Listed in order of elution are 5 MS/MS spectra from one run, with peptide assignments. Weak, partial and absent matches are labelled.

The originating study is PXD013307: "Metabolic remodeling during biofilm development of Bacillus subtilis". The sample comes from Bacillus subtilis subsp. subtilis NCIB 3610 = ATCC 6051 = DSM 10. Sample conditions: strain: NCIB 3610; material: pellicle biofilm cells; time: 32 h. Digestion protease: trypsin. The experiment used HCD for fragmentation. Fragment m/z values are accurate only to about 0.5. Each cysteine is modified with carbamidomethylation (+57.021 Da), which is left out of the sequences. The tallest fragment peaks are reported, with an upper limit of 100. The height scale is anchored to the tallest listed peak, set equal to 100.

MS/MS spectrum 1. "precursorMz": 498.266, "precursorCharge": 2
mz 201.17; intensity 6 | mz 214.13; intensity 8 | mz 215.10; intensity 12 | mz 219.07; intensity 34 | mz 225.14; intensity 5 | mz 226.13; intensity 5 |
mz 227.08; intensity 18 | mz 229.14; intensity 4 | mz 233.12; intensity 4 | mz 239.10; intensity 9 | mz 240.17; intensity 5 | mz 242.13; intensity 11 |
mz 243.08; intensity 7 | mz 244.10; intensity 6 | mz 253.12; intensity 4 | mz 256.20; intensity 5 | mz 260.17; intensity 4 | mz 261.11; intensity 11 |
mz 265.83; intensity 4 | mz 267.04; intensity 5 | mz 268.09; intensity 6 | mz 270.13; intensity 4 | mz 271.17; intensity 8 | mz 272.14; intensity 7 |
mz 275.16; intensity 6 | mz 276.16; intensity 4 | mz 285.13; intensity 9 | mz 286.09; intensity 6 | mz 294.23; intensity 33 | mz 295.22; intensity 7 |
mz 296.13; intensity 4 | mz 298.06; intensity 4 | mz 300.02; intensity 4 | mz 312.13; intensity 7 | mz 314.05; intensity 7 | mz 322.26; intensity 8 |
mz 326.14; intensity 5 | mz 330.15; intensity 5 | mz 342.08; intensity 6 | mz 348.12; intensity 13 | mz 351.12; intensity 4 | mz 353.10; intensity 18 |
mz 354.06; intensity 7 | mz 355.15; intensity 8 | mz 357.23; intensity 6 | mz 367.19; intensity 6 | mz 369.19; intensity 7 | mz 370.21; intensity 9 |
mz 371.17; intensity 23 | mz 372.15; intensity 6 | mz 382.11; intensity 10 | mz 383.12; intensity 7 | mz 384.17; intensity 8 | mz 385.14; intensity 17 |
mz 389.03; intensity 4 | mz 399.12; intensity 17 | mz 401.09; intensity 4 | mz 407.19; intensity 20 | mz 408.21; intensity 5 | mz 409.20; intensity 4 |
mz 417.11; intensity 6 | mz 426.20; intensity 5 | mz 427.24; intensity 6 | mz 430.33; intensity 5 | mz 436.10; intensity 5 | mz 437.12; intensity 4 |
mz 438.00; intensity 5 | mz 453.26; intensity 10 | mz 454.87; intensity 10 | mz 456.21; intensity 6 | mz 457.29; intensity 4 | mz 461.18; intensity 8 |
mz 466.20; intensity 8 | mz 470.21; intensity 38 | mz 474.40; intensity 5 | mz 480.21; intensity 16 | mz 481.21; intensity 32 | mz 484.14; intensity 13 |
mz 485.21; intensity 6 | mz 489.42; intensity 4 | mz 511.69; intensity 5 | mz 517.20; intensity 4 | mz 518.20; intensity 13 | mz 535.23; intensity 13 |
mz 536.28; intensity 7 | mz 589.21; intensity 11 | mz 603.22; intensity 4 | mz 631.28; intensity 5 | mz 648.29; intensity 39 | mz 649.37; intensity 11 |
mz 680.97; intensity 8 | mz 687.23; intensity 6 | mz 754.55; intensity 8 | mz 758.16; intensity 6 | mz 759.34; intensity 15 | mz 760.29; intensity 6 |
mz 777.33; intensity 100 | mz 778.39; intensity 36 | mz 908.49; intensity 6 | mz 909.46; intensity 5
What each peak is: 294.23 is y2, 407.19 is y3, 535.23 is y4, 648.29 is y5, 777.33 is y6, 908.49 is y7, 454.87 is y7^2+, 219.07 is b2, 348.12 is b3, 461.18 is b4, 589.21 is b5, 518.20 is y4-NH3, 759.34 is y6-H2O, 330.15 is b3-H2O, 408.21 is y3 M+1, 649.37 is y5 M+1, 778.39 is y6 M+1
Leading candidate: SMELQLFK
Certainty: very strong, 99%
Mods: none; Molecular formula: C45H74N10O13S; Cleavages seen: 6 of 7; Protein: Sporulation kinase E (kinE, O31661); Protein positions: 263-270; Precursor neutral mass: 994.517 Da; Residues the ladder does not order: F7-K8

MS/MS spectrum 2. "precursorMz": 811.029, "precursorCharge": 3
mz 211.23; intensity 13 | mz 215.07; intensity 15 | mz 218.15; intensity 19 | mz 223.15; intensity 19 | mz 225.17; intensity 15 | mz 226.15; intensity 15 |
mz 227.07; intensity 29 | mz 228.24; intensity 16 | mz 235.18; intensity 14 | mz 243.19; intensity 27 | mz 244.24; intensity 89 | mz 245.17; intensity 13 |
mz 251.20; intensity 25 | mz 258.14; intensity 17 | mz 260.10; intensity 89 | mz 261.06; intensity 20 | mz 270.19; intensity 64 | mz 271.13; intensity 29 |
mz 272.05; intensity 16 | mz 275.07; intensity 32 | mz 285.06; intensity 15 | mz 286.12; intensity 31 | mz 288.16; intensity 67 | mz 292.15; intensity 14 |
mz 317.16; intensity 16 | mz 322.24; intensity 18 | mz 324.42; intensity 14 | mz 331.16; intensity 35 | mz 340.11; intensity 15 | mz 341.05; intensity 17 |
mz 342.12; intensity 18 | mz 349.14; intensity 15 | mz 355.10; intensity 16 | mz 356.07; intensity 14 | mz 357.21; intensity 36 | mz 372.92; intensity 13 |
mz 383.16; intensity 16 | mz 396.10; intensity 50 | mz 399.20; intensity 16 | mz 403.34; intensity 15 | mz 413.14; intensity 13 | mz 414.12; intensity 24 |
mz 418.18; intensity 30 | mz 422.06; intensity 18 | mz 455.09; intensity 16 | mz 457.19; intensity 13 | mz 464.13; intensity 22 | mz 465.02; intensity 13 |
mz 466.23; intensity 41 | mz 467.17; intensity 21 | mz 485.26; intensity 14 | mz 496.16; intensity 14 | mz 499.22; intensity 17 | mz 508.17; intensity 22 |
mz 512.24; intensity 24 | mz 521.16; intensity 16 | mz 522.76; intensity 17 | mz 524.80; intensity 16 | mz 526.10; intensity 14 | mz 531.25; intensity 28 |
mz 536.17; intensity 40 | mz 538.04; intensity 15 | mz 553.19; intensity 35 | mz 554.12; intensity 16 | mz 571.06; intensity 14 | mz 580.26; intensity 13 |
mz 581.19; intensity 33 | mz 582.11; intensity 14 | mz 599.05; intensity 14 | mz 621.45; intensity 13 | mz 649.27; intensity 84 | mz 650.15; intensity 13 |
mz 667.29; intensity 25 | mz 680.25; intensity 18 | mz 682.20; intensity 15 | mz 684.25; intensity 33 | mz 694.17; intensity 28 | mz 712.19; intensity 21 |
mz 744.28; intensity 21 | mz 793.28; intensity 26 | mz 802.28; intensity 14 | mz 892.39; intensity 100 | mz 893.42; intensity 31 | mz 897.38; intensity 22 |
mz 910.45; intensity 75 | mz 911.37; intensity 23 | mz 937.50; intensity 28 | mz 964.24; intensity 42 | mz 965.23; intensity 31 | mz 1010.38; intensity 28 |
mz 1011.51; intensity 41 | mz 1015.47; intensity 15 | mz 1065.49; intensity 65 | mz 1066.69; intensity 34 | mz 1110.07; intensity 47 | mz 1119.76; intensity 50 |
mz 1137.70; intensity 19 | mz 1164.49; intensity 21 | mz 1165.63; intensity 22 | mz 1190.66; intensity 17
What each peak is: 466.23 is y3, 581.19 is y4, 744.28 is y5, 964.24 is y7, 1065.49 is y8, 1164.49 is y9, 1165.63 is y19^2+, 288.16 is b2, 684.25 is b12^2+, 260.10 is a2, 582.11 is y4 M+1, 965.23 is y7 M+1, 1066.69 is y8 M+1
Leading candidate: TWDGVCNFTGEVTGYYDYKR
Certainty: strong, 90%
Mods: only the fixed ones; Molecular formula: C109H151N27O35S; Cleavages seen: 8 of 19; Protein: Toxin YwqJ (ywqJ, P96722); Protein positions: 257-276; Precursor neutral mass: 2430.065 Da; Residues the ladder does not order: D3-E11, G14-Y15, Y18-R20

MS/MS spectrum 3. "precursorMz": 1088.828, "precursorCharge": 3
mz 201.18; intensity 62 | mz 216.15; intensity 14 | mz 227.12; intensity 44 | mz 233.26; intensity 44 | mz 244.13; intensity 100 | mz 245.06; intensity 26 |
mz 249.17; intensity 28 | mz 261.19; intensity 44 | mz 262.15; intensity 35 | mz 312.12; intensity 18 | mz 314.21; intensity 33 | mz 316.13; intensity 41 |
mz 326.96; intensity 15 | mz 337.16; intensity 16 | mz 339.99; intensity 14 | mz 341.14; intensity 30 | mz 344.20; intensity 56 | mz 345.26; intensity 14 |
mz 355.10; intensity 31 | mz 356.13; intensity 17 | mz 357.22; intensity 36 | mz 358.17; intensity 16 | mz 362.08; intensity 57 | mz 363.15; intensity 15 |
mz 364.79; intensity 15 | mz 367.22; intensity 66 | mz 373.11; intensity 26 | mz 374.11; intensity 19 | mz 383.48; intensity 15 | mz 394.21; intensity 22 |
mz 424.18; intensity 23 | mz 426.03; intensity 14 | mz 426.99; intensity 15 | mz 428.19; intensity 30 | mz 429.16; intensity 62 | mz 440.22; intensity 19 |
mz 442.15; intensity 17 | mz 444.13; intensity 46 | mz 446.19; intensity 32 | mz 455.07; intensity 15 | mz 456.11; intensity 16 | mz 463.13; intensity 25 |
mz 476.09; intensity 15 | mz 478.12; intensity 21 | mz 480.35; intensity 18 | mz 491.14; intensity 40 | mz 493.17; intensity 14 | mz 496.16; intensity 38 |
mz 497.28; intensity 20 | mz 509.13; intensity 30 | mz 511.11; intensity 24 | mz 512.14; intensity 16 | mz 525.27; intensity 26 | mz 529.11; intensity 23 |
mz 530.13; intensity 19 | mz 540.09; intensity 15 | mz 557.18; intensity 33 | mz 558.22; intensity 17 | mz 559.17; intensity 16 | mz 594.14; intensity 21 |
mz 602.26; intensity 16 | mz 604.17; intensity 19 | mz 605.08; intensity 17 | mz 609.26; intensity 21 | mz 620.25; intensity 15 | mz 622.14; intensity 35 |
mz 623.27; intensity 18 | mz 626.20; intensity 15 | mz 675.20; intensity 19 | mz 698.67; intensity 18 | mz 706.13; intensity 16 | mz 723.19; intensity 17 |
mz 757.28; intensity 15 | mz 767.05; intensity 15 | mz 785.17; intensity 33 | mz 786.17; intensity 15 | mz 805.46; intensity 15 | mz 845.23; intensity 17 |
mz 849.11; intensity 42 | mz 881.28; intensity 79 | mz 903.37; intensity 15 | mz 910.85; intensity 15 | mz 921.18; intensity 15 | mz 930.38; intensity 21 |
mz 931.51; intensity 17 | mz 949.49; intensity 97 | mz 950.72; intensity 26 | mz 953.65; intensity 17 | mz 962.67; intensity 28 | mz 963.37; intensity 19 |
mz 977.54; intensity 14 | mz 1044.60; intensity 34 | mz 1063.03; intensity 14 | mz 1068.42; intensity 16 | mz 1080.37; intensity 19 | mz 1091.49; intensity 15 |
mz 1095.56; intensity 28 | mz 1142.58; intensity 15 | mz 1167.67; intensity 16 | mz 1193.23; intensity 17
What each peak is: 367.22 is y3, 496.16 is y4, 609.26 is y5, 949.49 is y8, 1080.37 is y9, 881.28 is y15^2+, 962.67 is y16^2+, 314.21 is b3, 429.16 is b4, 557.18 is b5
Leading candidate: IAEDQPYTFLYYPNNHM[Oxidation]AMPENLEGYK
Certainty: weak, 50%
Also possible: IAEDQPYTFLYYPNNHMAM[Oxidation]PENLEGYK (weak, 40%)
Protein: Oligopeptide-binding protein AppA (appA, P42061); Protein positions: 500-526; Precursor neutral mass: 3263.462 Da

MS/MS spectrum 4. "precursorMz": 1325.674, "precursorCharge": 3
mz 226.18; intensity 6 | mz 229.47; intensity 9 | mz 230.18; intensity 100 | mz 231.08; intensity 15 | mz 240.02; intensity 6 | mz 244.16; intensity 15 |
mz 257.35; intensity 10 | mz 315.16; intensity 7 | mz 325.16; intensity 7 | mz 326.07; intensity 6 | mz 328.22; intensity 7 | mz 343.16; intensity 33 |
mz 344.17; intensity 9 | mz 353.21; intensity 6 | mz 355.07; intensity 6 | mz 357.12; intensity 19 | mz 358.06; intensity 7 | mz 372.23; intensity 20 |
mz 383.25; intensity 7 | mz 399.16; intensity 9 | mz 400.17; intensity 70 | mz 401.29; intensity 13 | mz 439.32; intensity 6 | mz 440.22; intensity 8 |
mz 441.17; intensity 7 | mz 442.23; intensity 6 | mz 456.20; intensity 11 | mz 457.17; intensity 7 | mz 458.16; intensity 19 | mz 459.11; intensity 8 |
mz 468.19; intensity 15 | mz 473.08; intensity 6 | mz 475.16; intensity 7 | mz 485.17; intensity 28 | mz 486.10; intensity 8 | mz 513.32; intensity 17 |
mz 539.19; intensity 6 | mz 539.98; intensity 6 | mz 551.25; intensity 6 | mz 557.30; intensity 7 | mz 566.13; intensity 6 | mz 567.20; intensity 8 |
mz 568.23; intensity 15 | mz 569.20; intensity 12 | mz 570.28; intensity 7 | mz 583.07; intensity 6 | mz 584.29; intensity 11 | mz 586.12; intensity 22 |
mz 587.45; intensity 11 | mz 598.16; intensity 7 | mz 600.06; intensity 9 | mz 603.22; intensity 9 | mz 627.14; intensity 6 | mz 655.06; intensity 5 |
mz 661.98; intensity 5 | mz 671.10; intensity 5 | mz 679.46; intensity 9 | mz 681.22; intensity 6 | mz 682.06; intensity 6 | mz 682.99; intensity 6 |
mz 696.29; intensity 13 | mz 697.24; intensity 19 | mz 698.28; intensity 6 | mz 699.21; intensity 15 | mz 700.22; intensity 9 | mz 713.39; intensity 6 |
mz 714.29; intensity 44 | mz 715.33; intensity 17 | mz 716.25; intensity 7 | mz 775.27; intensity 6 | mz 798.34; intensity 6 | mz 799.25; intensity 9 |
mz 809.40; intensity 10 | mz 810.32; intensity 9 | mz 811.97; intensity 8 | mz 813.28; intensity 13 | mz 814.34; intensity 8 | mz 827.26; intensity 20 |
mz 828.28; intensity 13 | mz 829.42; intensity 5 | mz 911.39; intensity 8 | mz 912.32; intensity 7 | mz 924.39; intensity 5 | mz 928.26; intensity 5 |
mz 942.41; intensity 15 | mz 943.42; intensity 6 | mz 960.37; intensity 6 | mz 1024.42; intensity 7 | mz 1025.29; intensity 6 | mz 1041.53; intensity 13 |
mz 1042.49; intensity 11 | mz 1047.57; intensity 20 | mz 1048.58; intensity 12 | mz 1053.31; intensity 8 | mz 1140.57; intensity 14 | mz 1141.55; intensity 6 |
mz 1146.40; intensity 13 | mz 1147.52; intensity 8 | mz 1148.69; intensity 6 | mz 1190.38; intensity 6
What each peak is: 400.17 is y3, 513.32 is y4, 257.35 is y4^2+, 1047.57 is y8, 230.18 is b2, 343.16 is b3, 458.16 is b4, 586.12 is b5, 714.29 is b6, 827.26 is b7, 942.41 is b8, 1041.53 is b9, 1140.57 is b10, 325.16 is b3-H2O, 568.23 is b5-H2O, 696.29 is b6-H2O, 697.24 is b6-NH3, 809.40 is b7-H2O, 924.39 is b8-H2O, 1024.42 is b9-NH3, 315.16 is a3, 401.29 is y3 M+1, 459.11 is b4 M+1, 698.28 is b6-NH3 M+1, 715.33 is b6 M+1, 828.28 is b7 M+1, 943.42 is b8 M+1, 1048.58 is y8 M+1, 1141.55 is b10 M+1
Leading candidate: TQIDQQIDVVPVSDFTQYDHVLDTAVSFNWIPKR
Certainty: strong, 90%
Mods: none; Molecular formula: C180H272N46O56; Cleavages seen: 12 of 33; Protein: 5-methyltetrahydropteroyltriglutamate--homocysteine methyltransferase (metE, P80877); Protein positions: 51-84; Precursor neutral mass: 3974.000 Da; Residues the ladder does not order: T1-Q2, P11-V26, S27-W30, P32-R34

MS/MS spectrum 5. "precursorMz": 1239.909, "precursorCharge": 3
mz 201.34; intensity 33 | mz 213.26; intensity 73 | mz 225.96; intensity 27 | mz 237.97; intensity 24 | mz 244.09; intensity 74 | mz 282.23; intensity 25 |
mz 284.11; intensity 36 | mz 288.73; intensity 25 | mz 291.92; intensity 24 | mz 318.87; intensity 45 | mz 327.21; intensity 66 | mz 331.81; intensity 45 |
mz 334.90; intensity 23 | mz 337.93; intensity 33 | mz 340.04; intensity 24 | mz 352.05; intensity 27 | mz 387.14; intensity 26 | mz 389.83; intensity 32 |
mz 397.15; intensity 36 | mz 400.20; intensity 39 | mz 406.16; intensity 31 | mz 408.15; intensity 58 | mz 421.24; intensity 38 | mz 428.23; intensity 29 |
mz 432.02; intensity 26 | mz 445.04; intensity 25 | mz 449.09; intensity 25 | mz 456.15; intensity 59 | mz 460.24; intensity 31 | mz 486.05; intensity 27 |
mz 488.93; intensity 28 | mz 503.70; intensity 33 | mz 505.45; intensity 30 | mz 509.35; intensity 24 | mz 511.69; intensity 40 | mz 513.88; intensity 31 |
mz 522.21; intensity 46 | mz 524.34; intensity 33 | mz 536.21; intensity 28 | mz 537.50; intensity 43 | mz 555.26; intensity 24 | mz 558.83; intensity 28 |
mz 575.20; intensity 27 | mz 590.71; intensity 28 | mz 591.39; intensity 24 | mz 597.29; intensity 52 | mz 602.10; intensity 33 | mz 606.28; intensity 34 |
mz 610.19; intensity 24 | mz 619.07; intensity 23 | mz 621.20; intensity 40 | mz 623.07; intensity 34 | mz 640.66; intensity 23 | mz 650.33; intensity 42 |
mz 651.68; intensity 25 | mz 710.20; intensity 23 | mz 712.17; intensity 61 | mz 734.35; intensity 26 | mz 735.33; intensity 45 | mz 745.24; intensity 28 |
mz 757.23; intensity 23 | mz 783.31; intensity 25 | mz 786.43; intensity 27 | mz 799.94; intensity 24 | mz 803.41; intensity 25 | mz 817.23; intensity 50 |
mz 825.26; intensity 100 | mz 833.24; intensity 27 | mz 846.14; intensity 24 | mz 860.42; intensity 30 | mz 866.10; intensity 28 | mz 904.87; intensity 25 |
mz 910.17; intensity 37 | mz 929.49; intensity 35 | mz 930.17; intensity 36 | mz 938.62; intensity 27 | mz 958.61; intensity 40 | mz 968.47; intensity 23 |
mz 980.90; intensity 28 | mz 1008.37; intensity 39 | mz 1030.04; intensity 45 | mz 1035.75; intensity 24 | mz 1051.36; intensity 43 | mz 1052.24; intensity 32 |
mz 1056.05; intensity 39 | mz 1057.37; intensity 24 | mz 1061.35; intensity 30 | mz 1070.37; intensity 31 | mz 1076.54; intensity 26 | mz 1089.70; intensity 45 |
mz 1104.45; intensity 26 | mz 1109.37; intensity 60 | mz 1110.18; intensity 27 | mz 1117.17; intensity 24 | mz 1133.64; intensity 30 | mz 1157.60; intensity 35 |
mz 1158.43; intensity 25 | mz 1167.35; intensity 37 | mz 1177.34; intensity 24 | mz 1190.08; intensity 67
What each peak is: 460.24 is y4, 597.29 is y5, 712.17 is y6, 825.26 is y7, 938.62 is y8, 1051.36 is y9, 590.71 is y10^2+, 621.20 is y15^3+, 1109.37 is y18^2+, 213.26 is b2, 327.21 is b3, 456.15 is b4, 619.07 is b5, 734.35 is b6, 833.24 is b7, 929.49 is b15^2+, 1052.24 is y9 M+1
Leading candidate: IVNEYDVDYQTCLEDCMELFELLIDHEAIK
Certainty: strong, 90%
Mods: only the fixed ones; Molecular formula: C163H249N37O56S3; Cleavages seen: 15 of 29; Protein: Uncharacterized protein YxbA (yxbA, P46325); Protein positions: 55-84; Precursor neutral mass: 3716.705 Da; Residues the ladder does not order: I1-V2, D8-C12, L13-D15, C16-F20, E27-K30